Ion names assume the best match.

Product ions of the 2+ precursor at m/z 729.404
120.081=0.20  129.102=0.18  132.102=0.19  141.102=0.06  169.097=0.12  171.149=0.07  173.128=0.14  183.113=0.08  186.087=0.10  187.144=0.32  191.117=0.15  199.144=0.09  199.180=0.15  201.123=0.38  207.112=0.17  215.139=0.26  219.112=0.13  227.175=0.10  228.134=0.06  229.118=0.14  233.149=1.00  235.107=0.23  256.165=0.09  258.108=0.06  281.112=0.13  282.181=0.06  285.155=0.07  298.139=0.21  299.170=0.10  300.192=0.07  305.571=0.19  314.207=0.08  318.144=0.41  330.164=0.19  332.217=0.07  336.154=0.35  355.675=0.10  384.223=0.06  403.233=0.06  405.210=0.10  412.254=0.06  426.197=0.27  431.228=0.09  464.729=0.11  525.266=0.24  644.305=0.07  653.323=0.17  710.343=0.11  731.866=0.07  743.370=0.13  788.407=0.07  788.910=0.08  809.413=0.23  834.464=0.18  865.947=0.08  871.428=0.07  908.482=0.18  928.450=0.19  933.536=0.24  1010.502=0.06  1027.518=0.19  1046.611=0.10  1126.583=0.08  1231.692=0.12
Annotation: 233.149 = y2 | 426.197 = internal PAEQ | 215.139 = y2-H2O | 525.266 = internal PAEQV | 298.139 = internal PAE | 120.081 = immonium F | 928.450 = b9 | 132.102 = y1 | 1027.518 = b10 | 653.323 = internal PAEQVQ | 191.117 = a2 | 219.112 = b2 | 743.370 = b7 | 256.165 = internal GVV | 314.207 = y3-H2O | 1126.583 = b11 | 300.192 = internal VVT | 332.217 = y3 | 285.155 = internal VQG | 644.305 = b6 | 871.428 = b8 | 282.181 = internal VVT-H2O | 384.223 = internal VQGV
Best candidate: FAPAEQVQGVVVTL - firm, 99%
Intensity explained: 41%
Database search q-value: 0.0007
Species: Mus musculus
Neutral mass: 1456.793 Da
Specificity: one end was not made by the enzyme
Order not shown by the fragments: F1-A2, P3-Q6

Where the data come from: Species: Mus musculus. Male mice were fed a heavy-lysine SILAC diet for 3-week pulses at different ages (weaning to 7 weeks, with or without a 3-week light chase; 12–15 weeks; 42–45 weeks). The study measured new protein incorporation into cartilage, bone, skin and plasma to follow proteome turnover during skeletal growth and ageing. Conditions of this sample: treatment: pulsed SILAC heavy lysine diet. Digestion enzyme: trypsin. Precursors were fragmented using HCD.